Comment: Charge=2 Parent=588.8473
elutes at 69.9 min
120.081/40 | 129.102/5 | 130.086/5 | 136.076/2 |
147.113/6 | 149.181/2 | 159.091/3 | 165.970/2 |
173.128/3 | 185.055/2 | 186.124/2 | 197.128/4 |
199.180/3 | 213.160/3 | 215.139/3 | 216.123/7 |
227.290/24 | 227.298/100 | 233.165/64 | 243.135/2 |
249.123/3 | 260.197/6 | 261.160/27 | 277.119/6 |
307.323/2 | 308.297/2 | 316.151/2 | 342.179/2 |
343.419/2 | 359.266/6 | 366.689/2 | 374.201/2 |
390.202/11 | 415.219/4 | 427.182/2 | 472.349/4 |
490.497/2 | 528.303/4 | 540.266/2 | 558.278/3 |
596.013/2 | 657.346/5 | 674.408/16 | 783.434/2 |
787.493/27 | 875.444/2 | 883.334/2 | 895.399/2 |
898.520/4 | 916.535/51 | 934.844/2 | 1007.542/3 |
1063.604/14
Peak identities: 147.11 y1 +K; 260.20 y2 +I; 359.27 y3 +V; 472.35 y4 +I; 674.41 y6 +SD; 787.49 y7 +I; 916.54 y8 +E; 1063.60 y9 +F; 261.16 b2 +LF; 390.20 b3 +E; 129.10 y1-18; 130.09 y1-17; 898.52 y8-18; 233.17 a2; 213.16 int. IV; 215.14 int. EI-28; 243.14 int. EI; 249.12 int. FE-28; 277.12 int. FE; 316.15 int. ISD; 415.22 int. SDIV; 120.08 F immonium
Assignment: LFEISDIVIK
Certainty: 99%
Lower-ranked matches: none
Mods: none
Chemical formula: C56H93N11O16
Matched intensity: 61%
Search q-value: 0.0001
Order taken from the database: S5-D6

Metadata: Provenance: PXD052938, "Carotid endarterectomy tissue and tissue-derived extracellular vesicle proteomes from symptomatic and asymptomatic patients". The biological source of the sample is Homo sapiens. Peptides were produced with trypsin as the protease. How were the spectra acquired? On Orbitrap Exploris 480, using HCD.